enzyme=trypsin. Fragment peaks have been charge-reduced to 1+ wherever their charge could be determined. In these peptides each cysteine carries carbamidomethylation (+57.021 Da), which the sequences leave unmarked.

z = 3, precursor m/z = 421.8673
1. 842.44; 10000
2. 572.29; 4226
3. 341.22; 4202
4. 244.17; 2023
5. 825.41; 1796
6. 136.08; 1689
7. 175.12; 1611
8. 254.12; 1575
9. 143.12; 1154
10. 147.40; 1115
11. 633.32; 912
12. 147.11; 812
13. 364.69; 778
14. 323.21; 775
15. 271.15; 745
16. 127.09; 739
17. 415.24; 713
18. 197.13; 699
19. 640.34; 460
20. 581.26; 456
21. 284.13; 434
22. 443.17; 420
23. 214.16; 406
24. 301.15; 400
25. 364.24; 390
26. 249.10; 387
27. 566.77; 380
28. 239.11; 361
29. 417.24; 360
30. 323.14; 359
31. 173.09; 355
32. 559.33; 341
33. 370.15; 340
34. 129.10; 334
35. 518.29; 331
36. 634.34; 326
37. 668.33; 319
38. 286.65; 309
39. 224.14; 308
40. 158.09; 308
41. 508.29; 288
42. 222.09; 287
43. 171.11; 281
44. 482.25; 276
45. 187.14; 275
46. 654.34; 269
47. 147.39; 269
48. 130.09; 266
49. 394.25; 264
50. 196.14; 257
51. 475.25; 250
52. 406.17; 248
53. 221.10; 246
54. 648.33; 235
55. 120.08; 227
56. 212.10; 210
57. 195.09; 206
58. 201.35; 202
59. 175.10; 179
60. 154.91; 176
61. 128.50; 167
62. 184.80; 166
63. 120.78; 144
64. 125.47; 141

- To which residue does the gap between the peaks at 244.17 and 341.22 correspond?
  The gap equals 97.05 and corresponds to proline (P), which has a residue mass of 97.05.

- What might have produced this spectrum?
  MTHM[Oxidation]VGSYPPK [firm]

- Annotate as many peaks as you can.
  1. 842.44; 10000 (n/a)
2. 572.29; 4226 (n/a)
3. 341.22; 4202 (y3)
4. 244.17; 2023 (y2)
5. 825.41; 1796 (n/a)
6. 136.08; 1689 (immonium Y)
7. 175.12; 1611 (n/a)
8. 254.12; 1575 (n/a)
9. 143.12; 1154 (n/a)
10. 147.40; 1115 (n/a)
11. 633.32; 912 (n/a)
12. 147.11; 812 (y1)
13. 364.69; 778 (n/a)
14. 323.21; 775 (y3-H2O)
15. 271.15; 745 (n/a)
16. 127.09; 739 (n/a)
17. 415.24; 713 (n/a)
18. 197.13; 699 (n/a)
19. 640.34; 460 (n/a)
20. 581.26; 456 (n/a)
21. 284.13; 434 (n/a)
22. 443.17; 420 (n/a)
23. 214.16; 406 (n/a)
24. 301.15; 400 (n/a)
25. 364.24; 390 (n/a)
26. 249.10; 387 (n/a)
27. 566.77; 380 (y10²⁺)
28. 239.11; 361 (n/a)
29. 417.24; 360 (n/a)
30. 323.14; 359 (n/a)
31. 173.09; 355 (n/a)
32. 559.33; 341 (n/a)
33. 370.15; 340 (b3)
34. 129.10; 334 (y1-H2O)
35. 518.29; 331 (n/a)
36. 634.34; 326 (n/a)
37. 668.33; 319 (n/a)
38. 286.65; 309 (n/a)
39. 224.14; 308 (n/a)
40. 158.09; 308 (n/a)
41. 508.29; 288 (n/a)
42. 222.09; 287 (n/a)
43. 171.11; 281 (y3²⁺)
44. 482.25; 276 (n/a)
45. 187.14; 275 (n/a)
46. 654.34; 269 (n/a)
47. 147.39; 269 (n/a)
48. 130.09; 266 (y1-NH3)
49. 394.25; 264 (n/a)
50. 196.14; 257 (n/a)
51. 475.25; 250 (n/a)
52. 406.17; 248 (n/a)
53. 221.10; 246 (n/a)
54. 648.33; 235 (y6)
55. 120.08; 227 (n/a)
56. 212.10; 210 (n/a)
57. 195.09; 206 (n/a)
58. 201.35; 202 (n/a)
59. 175.10; 179 (n/a)
60. 154.91; 176 (n/a)
61. 128.50; 167 (n/a)
62. 184.80; 166 (n/a)
63. 120.78; 144 (n/a)
64. 125.47; 141 (n/a)

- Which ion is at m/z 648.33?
  m/z: 648.33 | Ion: y6 | Description: the last 6 residues (GSYPPK), charge 1+

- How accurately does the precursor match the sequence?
  The m/z calculates to 421.8669, so the error is +1.0 ppm.

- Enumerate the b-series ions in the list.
  b3.